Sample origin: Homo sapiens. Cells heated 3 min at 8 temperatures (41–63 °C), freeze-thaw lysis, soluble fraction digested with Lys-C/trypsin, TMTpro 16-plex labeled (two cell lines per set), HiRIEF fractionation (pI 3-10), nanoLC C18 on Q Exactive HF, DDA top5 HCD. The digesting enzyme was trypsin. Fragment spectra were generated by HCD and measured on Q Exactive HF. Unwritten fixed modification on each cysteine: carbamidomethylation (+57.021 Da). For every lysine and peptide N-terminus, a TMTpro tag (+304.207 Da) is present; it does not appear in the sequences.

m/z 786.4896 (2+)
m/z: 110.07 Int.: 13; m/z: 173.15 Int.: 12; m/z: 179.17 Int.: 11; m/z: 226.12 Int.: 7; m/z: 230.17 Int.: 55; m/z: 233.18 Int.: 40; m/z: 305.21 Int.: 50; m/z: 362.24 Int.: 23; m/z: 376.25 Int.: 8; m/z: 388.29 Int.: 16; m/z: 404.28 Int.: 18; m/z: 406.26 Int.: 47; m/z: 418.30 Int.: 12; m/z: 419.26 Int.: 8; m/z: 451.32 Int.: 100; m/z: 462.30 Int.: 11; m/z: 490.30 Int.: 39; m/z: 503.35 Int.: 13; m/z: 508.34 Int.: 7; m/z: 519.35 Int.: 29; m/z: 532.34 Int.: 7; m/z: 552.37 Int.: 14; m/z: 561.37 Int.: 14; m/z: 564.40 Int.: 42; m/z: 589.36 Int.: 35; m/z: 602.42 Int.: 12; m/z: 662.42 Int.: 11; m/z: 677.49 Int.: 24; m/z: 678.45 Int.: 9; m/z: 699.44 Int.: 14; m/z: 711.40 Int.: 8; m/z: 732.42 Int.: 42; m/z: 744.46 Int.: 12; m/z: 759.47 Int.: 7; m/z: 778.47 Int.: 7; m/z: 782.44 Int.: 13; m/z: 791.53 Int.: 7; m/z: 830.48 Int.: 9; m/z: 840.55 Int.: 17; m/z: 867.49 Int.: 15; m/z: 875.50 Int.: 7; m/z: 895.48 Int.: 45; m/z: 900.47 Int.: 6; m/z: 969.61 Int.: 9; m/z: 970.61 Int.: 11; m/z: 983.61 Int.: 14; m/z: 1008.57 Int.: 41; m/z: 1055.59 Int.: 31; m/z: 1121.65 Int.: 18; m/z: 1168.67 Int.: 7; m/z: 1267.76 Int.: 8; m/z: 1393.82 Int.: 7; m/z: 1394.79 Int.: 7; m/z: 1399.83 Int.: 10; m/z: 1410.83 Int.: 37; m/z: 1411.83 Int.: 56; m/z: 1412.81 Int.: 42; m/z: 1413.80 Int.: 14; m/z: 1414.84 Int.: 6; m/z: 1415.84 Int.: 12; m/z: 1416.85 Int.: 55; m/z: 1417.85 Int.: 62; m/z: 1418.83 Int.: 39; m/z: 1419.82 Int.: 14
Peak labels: 305.21 (whole tag), 362.24 (b1), 451.32 (y1), 462.30 (a2), 490.30 (b2), 561.37 (a3), 564.40 (y2), 589.36 (b3), 677.49 (y3), 732.42 (b4), 840.55 (y4), 867.49 (a5), 895.48 (b5), 983.61 (y5), 1008.57 (b6), 1121.65 (b7)
Plausible peptides: {"GQVE[Methyl]YLLK": 0.90}
Mods: methylation on E4; Calculated mass: 1570.9580 Da; Precursor mass error: +4.2 ppm; Explained intensity: 38%; Bond coverage: 7 of 7; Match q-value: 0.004; Protein: Chromobox protein homolog 5 (CBX5, P45973); Location: 33-40; Organism: Homo sapiens; Stretches of unproven order: none